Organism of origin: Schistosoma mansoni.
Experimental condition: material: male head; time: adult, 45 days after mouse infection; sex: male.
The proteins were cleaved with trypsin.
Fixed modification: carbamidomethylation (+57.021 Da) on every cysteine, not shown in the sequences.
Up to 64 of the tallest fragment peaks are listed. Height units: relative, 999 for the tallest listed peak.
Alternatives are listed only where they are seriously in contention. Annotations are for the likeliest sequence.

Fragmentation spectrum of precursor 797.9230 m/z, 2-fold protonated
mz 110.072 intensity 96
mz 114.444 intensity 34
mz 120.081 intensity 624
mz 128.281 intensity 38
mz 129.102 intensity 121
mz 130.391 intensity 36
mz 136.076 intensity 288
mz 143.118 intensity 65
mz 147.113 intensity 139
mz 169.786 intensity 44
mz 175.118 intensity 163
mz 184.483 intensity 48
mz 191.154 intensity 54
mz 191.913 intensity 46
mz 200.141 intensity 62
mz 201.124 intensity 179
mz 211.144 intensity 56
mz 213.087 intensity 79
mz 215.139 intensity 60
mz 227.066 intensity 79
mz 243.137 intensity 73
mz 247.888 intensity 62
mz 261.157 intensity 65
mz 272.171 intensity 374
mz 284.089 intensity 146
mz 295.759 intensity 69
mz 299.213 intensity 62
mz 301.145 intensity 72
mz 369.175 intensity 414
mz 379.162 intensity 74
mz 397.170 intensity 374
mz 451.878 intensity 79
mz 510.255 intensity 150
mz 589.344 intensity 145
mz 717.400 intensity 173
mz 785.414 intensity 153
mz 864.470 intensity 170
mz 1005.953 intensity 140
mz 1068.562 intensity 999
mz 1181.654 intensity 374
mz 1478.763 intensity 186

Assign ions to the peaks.
120.081 [imm F]; 175.118 [y1]; 211.144 [internal-IP]; 227.066 [b2-NH3]; 261.157 [internal-FI]; 272.171 [y2]; 284.089 [b3-NH3]; 397.170 [b4-NH3]; 510.255 [b5-NH3]; 589.344 [y5]; 717.400 [y6]; 864.470 [y7]; 1068.562 [y9]; 1181.654 [y10]

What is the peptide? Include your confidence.
ENGILGFFQGFIPR (prob. 98%)

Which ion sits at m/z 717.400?
The peak at m/z 717.400 comes from y6, that is, the last 6 residues (QGFIPR), charge 1+.

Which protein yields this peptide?
Putative mitochondrial carrier (G4VHS7), residues 218 to 231.